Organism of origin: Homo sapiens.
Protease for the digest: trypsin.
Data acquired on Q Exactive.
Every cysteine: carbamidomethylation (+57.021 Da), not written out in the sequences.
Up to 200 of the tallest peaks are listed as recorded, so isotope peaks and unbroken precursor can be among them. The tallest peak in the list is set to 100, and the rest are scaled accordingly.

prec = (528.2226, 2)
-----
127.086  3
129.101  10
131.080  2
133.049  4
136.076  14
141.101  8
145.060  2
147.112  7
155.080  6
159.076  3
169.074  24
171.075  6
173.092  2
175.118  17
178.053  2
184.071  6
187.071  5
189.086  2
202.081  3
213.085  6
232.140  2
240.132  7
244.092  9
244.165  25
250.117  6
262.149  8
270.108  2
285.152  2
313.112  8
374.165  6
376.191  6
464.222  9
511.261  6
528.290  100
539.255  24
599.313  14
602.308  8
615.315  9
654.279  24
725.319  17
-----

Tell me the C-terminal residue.
It is arginine (R).

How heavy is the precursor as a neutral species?
With 1.00728 as the proton mass, (m/z − 1.00728) × 2 = 1054.431 Da.

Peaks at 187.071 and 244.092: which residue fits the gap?
The observed gap, 57.021, agrees with the residue mass of glycine (G), 57.021.

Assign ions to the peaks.
  136.076 imm. Y
  145.060 GS internal
  159.076 a2+
  175.118 y1+
  184.071 NS-H2O internal
  187.071 b2+
  202.081 NS internal
  244.092 b3+
  262.149 y2+
  313.112 b4-H2O+
  376.191 y3+
  539.255 y4+
  654.279 y5+
  725.319 y6+

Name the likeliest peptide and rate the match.
[Acetyl]-SGGSADYNSR
Posterior probability: 0.99

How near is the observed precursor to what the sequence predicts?
The error is -0.9 ppm relative to the theoretical m/z of 528.2231.

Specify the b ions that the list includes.
b2 and b3.

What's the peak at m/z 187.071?
m/z 187.071 is due to b2+, that is, the first 2 residues (SG), charge 1+.

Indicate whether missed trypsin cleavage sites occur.
Missed sites: 0.